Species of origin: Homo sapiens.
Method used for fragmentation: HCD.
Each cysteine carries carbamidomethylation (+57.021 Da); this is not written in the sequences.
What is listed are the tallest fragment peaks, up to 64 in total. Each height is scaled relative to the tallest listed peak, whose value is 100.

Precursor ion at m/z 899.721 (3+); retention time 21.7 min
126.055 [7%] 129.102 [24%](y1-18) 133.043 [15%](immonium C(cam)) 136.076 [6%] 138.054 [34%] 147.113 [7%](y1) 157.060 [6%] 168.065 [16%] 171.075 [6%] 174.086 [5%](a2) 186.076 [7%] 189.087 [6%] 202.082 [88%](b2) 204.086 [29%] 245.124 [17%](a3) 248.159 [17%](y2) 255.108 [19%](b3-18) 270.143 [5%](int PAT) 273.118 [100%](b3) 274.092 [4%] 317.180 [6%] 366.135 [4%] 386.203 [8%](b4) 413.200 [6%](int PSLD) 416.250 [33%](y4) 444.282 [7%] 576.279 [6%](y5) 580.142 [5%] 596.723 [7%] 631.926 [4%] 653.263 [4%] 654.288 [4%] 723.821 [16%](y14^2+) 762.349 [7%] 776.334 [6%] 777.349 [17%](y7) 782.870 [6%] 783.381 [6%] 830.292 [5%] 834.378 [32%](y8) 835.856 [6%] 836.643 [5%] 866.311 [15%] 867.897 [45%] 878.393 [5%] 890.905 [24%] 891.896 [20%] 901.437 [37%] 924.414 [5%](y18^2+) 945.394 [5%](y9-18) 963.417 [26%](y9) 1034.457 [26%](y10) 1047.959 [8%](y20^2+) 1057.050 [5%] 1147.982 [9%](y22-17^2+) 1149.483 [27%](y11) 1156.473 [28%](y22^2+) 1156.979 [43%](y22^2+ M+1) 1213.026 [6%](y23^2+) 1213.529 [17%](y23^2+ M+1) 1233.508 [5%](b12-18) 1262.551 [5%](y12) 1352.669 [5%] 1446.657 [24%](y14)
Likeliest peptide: NSALGCCSDGKTPSLDAEGSNCPATK 0.99
PTMs: only the fixed ones
Formula: C105H173N33O44S3
Calculated monoisotopic mass: 2696.1476 Da
Share of listed intensity explained: 64%
Organism: Homo sapiens